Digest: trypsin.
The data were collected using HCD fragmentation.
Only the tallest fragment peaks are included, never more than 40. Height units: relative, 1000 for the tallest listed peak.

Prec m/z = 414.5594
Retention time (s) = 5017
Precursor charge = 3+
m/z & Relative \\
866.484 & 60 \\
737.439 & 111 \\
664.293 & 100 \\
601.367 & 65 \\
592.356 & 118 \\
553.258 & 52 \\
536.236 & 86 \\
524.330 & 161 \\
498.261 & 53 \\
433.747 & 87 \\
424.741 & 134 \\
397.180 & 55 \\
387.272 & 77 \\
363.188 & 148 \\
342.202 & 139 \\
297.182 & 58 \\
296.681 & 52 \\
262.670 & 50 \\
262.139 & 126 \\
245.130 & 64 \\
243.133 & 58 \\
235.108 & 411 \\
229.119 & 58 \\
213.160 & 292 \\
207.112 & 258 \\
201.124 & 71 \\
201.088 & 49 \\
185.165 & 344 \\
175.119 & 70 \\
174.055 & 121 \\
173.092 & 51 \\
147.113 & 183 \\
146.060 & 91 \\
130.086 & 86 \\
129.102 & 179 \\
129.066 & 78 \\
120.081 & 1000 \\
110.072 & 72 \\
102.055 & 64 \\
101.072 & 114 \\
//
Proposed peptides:
1. DFIENVHLVR (0.99)
Modifications: none
Calculated monoisotopic mass: 1240.6564 Da
Precursor mass error: -0.0 ppm
Explained intensity: 55%
Precursor neutral mass: 1240.656 Da
Order not shown by the fragments: D1-I3, N5-V6, L8-V9
Annotation:
175.119 y1 +R
387.272 y3 +LV
524.330 y4 +H
262.670 y4(2+)
737.439 y6 +NV
866.484 y7 +E
433.747 y7(2+)
424.741 y7-H2O(2+)
235.108 a2
185.165 LV-CO internal
213.160 LV internal
243.133 IE internal
102.055 E immonium
110.072 H immonium
120.081 F immonium